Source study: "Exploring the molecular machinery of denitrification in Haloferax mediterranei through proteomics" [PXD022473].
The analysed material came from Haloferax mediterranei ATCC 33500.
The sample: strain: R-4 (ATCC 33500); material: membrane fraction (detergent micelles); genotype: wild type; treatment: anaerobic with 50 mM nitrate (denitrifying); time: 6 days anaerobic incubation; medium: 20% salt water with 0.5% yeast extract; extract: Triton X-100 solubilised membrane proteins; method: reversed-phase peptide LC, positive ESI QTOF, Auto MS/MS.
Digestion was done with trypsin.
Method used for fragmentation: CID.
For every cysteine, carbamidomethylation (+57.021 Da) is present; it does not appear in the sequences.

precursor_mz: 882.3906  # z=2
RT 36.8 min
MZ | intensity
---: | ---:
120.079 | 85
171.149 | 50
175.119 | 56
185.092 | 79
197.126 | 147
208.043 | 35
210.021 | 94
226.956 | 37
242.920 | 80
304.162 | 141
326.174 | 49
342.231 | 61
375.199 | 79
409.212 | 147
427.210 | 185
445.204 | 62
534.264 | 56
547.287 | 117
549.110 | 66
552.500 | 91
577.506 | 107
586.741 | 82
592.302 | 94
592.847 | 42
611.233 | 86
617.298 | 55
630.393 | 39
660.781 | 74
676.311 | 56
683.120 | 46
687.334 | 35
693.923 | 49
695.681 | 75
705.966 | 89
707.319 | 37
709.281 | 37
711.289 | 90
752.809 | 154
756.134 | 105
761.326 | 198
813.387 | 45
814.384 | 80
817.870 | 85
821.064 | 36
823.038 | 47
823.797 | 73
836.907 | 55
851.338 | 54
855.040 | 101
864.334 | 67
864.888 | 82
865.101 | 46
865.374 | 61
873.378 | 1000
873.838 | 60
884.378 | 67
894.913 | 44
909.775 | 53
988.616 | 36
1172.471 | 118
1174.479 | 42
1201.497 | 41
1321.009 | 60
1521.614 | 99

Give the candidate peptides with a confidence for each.
1. ELTTFEDDHEATAER, secure, 99%

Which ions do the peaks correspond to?
175.12 y1 +R; 304.16 y2 +E; 375.20 y3 +A; 547.29 y5 +AT; 813.39 y7 +HE; 586.74 y10^2+ +EDD; 761.33 y13^2+ +TTF; 817.87 y14^2+ +L; 592.30 b5; 752.81 y13-NH3^2+; 326.17 b3-H2O; 873.38 precursor-H2O^2+; 120.08 imm(F)

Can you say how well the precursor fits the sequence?
Since the calculated m/z is 882.3896, the error works out to +1.2 ppm.

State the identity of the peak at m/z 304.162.
Ion y2 is the peak at m/z 304.162: the last 2 residues (ER), charge 1+.

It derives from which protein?
Hemerythrin HHE cation binding region (HFX_5144, I3R9R8), residues 169 to 183; it is shared, with other genes numbering 3.